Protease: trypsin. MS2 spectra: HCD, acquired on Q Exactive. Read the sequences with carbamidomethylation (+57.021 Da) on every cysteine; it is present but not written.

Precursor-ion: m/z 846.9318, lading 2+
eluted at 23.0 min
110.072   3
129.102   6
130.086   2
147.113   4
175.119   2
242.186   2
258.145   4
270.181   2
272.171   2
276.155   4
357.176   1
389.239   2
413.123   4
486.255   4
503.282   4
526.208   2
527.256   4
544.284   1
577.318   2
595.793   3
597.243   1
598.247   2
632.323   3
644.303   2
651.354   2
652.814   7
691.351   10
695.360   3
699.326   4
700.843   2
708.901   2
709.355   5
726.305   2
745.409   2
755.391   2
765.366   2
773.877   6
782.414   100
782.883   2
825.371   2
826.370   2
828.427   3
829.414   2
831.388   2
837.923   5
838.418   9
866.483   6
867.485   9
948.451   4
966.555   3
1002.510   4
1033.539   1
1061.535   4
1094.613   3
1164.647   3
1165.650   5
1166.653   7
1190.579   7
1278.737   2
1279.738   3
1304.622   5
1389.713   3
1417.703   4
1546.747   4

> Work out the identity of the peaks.
ion	m/z
y1-H2O	129.102
y1-NH3	130.086
y1	147.113
y2-H2O	258.145
y2	276.155
int(IEN)	357.176
y3	389.239
y4-NH3	486.255
y4	503.282
b9^2+	595.793
y5	632.323
b10-NH3^2+	644.303
b10^2+	652.814
b5	691.351
b11-NH3^2+	700.843
b11^2+	709.355
y6	745.409
b12-NH3^2+	765.366
b12^2+	773.877
y12^2+	782.883
precursor-H2O^2+	837.923
precursor-NH3^2+	838.418
b7	948.451
y8	1002.510
a8	1033.539
b8	1061.535
b9	1190.579
b10	1304.622
a11	1389.713
b11	1417.703
b12	1546.747

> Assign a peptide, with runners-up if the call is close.
  KRQYDQEIENLEK (prob. 99%)
Likely also present: DCHLAQVPSHTVVAR, charge 2, m/z 845.43; its peaks: y1 175.119, b3 413.123, b4 526.208, b5 597.243, y8 866.483, y11 1164.647